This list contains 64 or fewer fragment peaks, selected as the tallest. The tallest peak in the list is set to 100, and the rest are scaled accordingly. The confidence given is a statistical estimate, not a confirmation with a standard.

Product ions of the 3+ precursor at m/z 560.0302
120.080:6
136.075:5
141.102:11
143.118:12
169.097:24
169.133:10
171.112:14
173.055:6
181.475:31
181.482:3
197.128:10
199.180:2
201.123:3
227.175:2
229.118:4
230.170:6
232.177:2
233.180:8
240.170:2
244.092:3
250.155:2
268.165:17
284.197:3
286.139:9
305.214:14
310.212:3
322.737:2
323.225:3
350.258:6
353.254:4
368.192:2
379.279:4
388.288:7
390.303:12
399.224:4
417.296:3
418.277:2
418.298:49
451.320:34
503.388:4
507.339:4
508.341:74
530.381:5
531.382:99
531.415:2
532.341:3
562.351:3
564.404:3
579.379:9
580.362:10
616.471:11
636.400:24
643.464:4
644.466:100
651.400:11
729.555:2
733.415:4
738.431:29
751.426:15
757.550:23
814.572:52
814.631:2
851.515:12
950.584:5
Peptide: [TMTpro]-ILILGLDGAGK[TMTpro], probability 99%
Monoisotopic mass: 1677.0686 Da
Precursor error: +0.1 ppm
Cleavages seen: 10 of 10
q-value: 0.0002
Observed mass: 1677.069 Da
Order not fixed by the main ion series: none
Peaks accounted for:
143.118 → int LG-CO
171.112 → int LG
173.055 → int DG
199.180 → int LI-CO
201.123 → int LD-CO
227.175 → int LI
229.118 → int LD
244.092 → int DGA
284.197 → int ILG
286.139 → int GLD
305.214 → whole tag
390.303 → a1+
399.224 → int LGLD
418.298 → b1+
451.320 → y1+
503.388 → a2+
508.341 → y2+
531.382 → b2+
562.351 → y3-NH3+
579.379 → y3+
616.471 → a3+
636.400 → y4+
644.466 → b3+
729.555 → a4+
733.415 → y5-H2O+
751.426 → y5+
757.550 → b4+
814.572 → b5+

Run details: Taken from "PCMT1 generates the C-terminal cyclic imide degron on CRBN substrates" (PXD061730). The study's record names Homo sapiens and Mus musculus. Recorded for this sample: run type: fraction series; material: hippocampus; tmt channels: wild type and Crbn knockout mice (4 each); fraction: 10. The sample was digested using trypsin. MS/MS on Orbitrap Eclipse, fragmentation by HCD.